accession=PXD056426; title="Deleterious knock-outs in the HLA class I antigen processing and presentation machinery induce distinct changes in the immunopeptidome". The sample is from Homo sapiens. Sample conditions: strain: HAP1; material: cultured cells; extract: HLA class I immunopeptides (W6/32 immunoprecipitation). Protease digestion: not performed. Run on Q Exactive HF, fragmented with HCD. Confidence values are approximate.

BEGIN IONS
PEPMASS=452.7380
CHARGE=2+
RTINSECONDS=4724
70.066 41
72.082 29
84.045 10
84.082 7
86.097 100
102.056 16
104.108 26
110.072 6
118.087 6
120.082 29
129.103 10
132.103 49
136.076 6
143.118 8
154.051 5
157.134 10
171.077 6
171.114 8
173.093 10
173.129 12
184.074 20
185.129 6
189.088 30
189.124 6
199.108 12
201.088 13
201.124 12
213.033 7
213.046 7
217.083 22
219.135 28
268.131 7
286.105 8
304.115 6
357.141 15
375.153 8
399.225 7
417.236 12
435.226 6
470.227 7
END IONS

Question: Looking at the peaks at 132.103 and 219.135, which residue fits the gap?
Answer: Here the gap is 87.032, a match for serine (S) with its residue mass of 87.032.

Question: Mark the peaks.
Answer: 132.103 [y1 +L]; 219.135 [y2 +S]; 417.236 [y4 +PT]; 217.083 [b2 +SE]; 304.115 [b3 +S]; 375.153 [b4 +A]; 201.124 [y2-18]; 399.225 [y4-18]; 286.105 [b3-18]; 357.141 [b4-18]; 470.227 [b5-18]; 189.088 [a2]; 157.134 [int. AL-28]; 171.114 [int. PT-28]; 185.129 [int. AL]; 199.108 [int. PT]; 70.066 [immonium P]; 84.045 [immonium E-18]; 86.097 [immonium L/I]; 102.056 [immonium E]

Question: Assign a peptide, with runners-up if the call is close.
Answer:
1) SESALPTSL - high, 99%